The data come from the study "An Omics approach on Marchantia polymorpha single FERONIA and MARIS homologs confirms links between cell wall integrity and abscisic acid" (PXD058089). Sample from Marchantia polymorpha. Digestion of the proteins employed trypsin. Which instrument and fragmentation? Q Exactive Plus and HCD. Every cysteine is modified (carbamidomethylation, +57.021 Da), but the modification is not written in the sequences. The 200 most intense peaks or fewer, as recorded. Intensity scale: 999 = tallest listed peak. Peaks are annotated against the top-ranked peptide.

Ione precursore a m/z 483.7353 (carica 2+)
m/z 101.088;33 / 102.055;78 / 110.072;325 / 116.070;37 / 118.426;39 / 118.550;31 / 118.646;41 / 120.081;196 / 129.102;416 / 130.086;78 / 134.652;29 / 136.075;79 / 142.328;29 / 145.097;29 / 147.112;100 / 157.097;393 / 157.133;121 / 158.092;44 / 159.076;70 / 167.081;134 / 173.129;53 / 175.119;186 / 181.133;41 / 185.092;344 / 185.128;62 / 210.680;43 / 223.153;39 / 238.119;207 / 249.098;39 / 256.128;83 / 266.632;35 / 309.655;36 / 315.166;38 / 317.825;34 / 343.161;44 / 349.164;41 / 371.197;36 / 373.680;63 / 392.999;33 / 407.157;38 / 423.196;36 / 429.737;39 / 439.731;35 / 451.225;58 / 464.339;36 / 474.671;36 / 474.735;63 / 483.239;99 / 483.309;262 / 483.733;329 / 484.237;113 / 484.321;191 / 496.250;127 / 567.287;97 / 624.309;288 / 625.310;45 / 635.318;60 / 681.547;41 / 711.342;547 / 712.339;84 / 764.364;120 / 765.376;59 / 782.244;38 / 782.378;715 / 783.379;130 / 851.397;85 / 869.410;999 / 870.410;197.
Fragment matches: 120.081 Imm-F, 157.097 a2, 158.092 y1-NH3, 159.076 internal SA, 167.081 b2-H2O, 175.119 y1, 185.092 b2, 238.119 b3-H2O, 256.128 b3, 315.166 a4, 343.161 b4, 483.733 parent++, 484.237 parent++ 13C, 496.250 y4, 567.287 y5, 624.309 y6, 625.310 y6 13C, 711.342 y7, 712.339 y7 13C, 764.364 y8-H2O, 782.378 y8, 783.379 y8 13C, 851.397 y9-H2O, 869.410 y9, 870.410 y9 13C
Sequence: PSASGASSFR
Confidence in the match: near certain, 99%
PTMs: none | Formula: C40H63N13O15 | Theoretical neutral mass: 965.4567 Da | Bond coverage: 7 of 9 | Organism: Marchantia polymorpha | Stretches of unproven order: S7-F9